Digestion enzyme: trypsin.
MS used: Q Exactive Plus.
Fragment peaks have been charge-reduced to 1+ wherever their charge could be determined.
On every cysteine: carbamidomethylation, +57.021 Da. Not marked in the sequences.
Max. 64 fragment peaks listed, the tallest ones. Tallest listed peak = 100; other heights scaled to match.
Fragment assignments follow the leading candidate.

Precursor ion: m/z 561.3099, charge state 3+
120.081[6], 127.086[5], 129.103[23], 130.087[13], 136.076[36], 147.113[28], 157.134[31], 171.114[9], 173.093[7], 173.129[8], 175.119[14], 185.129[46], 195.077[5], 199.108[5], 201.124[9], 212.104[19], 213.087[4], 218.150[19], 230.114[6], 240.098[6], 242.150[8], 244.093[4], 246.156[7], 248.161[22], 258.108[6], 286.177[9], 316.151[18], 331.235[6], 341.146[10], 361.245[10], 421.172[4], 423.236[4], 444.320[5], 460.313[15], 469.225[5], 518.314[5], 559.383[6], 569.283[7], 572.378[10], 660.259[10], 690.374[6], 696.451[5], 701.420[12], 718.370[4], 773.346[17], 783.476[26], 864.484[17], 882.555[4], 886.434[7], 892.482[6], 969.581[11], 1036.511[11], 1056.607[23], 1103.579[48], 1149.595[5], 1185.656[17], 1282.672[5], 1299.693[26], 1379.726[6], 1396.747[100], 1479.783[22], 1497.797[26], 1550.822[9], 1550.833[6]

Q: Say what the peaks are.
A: 129.10 y1-H2O, 130.09 y1-NH3, 147.11 y1, 157.13 a2, 171.11 int TP-CO, 173.09 int AT, 185.13 b2, 199.11 int TP, 212.10 int PN, 244.09 int NE, 248.16 y2, 286.18 b3, 341.15 int PNE, 361.25 y3, 423.24 int VSHV, 460.31 y4, 559.38 y5, 783.48 y7, 969.58 y9, 1056.61 y10, 1185.66 y11, 1282.67 y12-NH3, 1299.69 y12, 1379.73 y13-NH3, 1396.75 y13, 1479.78 y14-H2O, 1497.80 y14, 1550.82 y15-H2O

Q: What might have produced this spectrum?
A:
1. IATPNESSVSHVVITK (firm)

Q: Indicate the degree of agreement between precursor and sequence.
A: The calculated m/z is 561.3088, so the error is +1.9 ppm.

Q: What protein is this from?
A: Uncharacterized protein (HWQ14_12775, A0A7H8UFC2), residues 65 to 80.